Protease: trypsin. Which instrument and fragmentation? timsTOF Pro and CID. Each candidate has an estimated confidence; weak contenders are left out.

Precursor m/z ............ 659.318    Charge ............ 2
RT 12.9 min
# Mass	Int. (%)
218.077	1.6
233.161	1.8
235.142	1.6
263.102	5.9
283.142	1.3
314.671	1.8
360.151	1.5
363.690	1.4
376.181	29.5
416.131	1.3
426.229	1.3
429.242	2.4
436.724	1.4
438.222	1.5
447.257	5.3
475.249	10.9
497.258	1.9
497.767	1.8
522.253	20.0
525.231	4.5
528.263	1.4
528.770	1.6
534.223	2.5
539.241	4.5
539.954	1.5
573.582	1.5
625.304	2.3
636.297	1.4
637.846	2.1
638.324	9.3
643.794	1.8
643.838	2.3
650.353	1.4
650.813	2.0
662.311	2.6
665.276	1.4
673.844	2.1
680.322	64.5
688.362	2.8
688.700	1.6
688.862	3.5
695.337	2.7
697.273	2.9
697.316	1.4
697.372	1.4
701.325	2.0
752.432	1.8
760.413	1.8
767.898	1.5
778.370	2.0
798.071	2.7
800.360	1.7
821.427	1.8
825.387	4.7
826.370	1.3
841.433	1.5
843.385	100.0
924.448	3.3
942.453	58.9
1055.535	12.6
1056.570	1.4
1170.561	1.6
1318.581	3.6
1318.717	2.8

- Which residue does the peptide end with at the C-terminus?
  Lysine, i.e. K.

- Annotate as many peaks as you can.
  y4 = 522.253 | y6 +GT = 680.322 | y7 +Y = 843.385 | y8 +V = 942.453 | y9 +I = 1055.535 | y10 +D = 1170.561 | b2 +FD = 263.102 | b3 +I = 376.181 | b4 +V = 475.249 | b6 +YG = 695.337 | y6-H2O = 662.311 | y8-H2O = 924.448 | b7-H2O = 778.370 | a4 = 447.257

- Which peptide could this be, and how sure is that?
    FDIVYGTPDYK 0.99

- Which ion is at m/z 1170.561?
  The identity of the m/z 1170.561 peak is y10: the last 10 residues (DIVYGTPDYK), charge 1+.

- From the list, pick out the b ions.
  b2, b3, b4 and b6.

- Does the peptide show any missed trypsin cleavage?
  Zero.